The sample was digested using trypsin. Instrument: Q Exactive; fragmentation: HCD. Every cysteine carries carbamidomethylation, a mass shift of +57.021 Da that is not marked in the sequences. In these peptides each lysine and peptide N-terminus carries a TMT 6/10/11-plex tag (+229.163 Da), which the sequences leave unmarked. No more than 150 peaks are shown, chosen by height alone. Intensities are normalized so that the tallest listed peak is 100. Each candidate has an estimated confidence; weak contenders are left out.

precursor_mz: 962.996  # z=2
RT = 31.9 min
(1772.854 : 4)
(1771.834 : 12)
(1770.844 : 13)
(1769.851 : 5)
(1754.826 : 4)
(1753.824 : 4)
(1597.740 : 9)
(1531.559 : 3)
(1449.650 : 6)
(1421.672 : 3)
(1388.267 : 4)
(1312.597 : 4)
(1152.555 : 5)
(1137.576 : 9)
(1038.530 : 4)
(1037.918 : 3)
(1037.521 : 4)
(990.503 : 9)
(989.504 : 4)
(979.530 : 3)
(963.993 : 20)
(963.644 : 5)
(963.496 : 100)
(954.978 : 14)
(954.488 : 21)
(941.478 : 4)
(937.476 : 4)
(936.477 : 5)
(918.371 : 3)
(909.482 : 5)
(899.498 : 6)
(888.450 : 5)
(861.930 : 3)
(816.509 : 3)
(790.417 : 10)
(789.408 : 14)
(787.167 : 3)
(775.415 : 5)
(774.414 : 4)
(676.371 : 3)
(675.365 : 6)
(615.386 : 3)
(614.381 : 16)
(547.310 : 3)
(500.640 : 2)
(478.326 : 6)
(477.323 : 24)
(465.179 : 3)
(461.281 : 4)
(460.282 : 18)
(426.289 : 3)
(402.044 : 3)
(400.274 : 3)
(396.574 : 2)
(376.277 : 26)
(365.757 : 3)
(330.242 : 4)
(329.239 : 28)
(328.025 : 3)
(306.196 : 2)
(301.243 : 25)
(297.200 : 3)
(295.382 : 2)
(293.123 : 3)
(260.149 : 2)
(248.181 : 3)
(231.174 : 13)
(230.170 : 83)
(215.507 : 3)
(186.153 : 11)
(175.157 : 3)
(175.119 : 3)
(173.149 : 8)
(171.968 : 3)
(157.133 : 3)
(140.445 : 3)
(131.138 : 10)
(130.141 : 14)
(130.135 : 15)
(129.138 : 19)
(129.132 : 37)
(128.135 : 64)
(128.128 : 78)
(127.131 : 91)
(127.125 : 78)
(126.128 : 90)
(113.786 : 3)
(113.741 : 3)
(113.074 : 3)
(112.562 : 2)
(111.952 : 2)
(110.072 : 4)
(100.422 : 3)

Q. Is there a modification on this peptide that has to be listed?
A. No, there is none to report.

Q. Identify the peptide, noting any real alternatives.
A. VMSQNFTNCHTK, 99%

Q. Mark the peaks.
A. 376.277 y1, 477.323 y2, 614.381 y3, 774.414 y4, 888.450 y5, 989.504 y6, 329.239 b1, 460.282 b2, 547.310 b3, 675.365 b4, 789.408 b5, 936.477 b6, 1037.521 b7, 301.243 a1, 954.488 precursor-NH3^2+, 110.072 immonium H, 230.170 cleaved tag, 126.128 reporter, 127.125 reporter, 127.131 reporter, 128.128 reporter, 128.135 reporter, 129.132 reporter, 129.138 reporter, 130.135 reporter, 130.141 reporter, 131.138 reporter, 231.174 cleaved tag isotope, 330.242 b1 isotope, 461.281 b2 isotope, 478.326 y2 isotope, 615.386 y3 isotope, 676.371 b4 isotope, 790.417 b5 isotope, 937.476 b6 isotope, 1038.530 b7 isotope

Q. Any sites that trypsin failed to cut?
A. None.